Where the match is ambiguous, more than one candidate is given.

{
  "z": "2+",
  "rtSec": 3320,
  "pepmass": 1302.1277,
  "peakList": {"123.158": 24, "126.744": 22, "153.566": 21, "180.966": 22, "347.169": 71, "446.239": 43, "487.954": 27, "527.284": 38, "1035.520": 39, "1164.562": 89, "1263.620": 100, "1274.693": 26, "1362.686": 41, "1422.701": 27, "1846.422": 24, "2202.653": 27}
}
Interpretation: GEVAGIEEDGGNLVVEFDDVLVGDR, very likely
Modifications: none
Backbone bonds with an ion: 7 of 24
What each peak is:
y3	347.169
y4	446.239
b6	527.284
y9	1035.520
y10	1164.562
y11	1263.620
y12	1362.686
b15-NH3	1422.701

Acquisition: Proteins were digested with trypsin. Fragmentation by HCD; spectra measured on Orbitrap Exploris 480.